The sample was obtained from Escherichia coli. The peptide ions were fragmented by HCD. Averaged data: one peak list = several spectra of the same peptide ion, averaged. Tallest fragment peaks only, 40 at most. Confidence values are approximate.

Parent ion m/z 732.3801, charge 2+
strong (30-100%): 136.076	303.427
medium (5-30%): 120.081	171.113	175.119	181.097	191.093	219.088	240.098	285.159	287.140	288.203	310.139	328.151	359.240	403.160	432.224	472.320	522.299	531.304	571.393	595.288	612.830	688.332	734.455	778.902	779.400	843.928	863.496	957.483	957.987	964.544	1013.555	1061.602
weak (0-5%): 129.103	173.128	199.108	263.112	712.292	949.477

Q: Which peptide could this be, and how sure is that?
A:
1. Q[Gln->pyro-Glu]QYPTEYVLALR (0.99)

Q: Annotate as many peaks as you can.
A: 136.08 Y immonium | 1061.60 y9 | 531.30 y9^2 | 734.46 y6 | 863.50 y7 | 964.54 y8 | 472.32 y4 | 175.12 y1 | 240.10 b2 | 571.39 y5 | 359.24 y3 | 171.11 int PT-CO | 288.20 y2 | 310.14 int PTE-H2O | 522.30 y9-H2O^2 | 181.10 int PT-H2O | 403.16 b3 | 612.83 y10^2 | 328.15 int PTE | 199.11 int PT | 712.29 b6-H2O

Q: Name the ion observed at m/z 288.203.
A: You are looking at y2 at m/z 288.203, which corresponds to the last 2 residues (LR), charge 1+.

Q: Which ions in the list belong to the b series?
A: b2 and b3.

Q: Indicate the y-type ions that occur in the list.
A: y1, y2, y3, y4, y5, y6, y7, y8, y9 and y10.